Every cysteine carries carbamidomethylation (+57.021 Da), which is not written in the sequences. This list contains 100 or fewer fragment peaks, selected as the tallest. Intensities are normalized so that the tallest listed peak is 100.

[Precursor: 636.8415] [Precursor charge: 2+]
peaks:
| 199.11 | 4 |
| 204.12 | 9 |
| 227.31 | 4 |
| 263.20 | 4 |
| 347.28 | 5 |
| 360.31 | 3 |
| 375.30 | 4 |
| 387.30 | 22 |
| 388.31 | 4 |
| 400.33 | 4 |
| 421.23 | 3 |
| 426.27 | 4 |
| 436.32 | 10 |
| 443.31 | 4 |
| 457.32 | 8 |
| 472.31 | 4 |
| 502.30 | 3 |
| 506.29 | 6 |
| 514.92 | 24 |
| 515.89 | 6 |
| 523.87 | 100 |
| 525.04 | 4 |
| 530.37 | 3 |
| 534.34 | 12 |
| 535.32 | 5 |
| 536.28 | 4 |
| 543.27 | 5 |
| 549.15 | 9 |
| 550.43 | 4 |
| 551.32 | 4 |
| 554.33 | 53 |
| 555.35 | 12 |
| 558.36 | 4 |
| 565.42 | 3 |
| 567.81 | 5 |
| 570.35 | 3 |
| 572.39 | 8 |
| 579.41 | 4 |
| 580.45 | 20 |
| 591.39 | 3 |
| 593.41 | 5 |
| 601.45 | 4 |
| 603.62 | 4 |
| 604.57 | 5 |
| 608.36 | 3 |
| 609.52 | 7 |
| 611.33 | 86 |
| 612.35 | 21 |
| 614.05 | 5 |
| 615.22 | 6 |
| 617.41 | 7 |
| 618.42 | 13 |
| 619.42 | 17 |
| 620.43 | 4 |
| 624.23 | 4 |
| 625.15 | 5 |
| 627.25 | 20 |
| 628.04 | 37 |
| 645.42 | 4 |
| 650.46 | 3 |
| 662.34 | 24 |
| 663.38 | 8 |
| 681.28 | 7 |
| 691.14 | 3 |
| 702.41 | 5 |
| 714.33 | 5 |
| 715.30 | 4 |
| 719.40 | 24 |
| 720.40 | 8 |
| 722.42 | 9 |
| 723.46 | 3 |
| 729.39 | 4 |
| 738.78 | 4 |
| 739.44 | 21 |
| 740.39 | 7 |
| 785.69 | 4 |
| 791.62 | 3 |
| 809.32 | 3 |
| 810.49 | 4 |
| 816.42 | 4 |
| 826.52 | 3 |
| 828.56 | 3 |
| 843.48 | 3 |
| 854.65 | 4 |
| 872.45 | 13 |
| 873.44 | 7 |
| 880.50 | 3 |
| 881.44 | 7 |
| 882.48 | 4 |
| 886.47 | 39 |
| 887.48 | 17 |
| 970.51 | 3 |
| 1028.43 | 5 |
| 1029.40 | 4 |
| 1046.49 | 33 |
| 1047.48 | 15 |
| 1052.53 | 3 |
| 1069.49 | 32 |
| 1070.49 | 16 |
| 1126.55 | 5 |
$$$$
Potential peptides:
1. ILCFQGPPGVGK (very high, 99%)
Monoisotopic mass: 1271.6696 Da
Precursor error: -0.9 ppm
Matched intensity: 66%
Cleavages seen: 11 of 11
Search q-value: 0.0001
Order not shown by the fragments: none
Assigned peaks: 204.12 y2 | 360.31 y4 | 457.32 y5 | 554.33 y6 | 611.33 y7 | 739.44 y8 | 886.47 y9 | 1046.49 y10 | 523.87 y10^2 | 580.45 y11^2 | 227.31 b2 | 387.30 b3 | 534.34 b4 | 662.34 b5 | 719.40 b6 | 816.42 b7 | 970.51 b9 | 1069.49 b10 | 1126.55 b11 | 722.42 y8-NH3 | 702.41 b6-NH3 | 1052.53 b10-NH3 | 199.11 a2 | 506.29 a4 | 628.04 precursor-H2O^2 | 388.31 b3 M+1 | 535.32 b4 M+1 | 555.35 y6 M+1 | 612.35 y7 M+1 | 663.38 b5 M+1 | 720.40 b6 M+1 | 723.46 y8-NH3 M+1 | 740.39 y8 M+1 | 887.48 y9 M+1 | 1047.48 y10 M+1 | 1070.49 b10 M+1

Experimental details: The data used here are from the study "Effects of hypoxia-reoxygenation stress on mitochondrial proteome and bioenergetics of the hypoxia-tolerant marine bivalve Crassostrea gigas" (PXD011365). Species of origin: Magallana gigas. Conditions of this sample: material: gill mitochondria; extract: phosphoprotein-enriched mitochondrial proteins. Proteins were subjected to digestion with trypsin. Fragment tolerance: 0.5 m/z.